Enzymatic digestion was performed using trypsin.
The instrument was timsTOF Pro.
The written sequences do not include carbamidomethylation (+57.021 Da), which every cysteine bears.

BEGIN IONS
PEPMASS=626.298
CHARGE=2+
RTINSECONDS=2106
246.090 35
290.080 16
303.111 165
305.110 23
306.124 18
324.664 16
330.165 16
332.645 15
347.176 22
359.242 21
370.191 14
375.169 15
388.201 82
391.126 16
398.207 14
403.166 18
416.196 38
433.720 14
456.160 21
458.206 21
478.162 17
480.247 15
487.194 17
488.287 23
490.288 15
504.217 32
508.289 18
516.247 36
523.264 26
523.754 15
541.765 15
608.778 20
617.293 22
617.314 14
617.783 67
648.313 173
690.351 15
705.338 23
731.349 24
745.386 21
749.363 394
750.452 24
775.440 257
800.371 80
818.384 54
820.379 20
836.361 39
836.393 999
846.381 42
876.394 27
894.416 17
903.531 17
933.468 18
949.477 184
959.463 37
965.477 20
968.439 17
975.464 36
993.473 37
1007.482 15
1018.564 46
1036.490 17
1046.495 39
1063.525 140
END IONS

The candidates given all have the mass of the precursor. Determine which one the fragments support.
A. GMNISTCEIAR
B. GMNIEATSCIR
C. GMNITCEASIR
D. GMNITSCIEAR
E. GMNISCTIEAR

Candidate A: GMNISTCEIAR.

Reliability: very strong
Assignments:
* 836.393 = y7
* 749.363 = y6
* 949.477 = y8
* 648.313 = y5
* 303.111 = b3
* 1063.525 = y9
* 388.201 = a4
* 617.783 = precursor-17^2
* 818.384 = y7-18
* 1046.495 = y9-17
* 416.196 = b4
* 246.090 = int MN
* 504.217 = int TCEI
* 523.264 = y9-18^2
* 731.349 = y6-18
* 488.287 = y4
* 617.293 = precursor-18^2
* 359.242 = y3
* 403.166 = int CEI
* 478.162 = int STCE
* 324.664 = y5^2
* 290.080 = int CE
* 391.126 = int TCE
* 523.754 = y9-17^2
Probable co-eluting peptide: SFDKPMSTVLK (2+, m/z 626.84): y7 775.440, y8 903.531, b9 993.473, y9 1018.564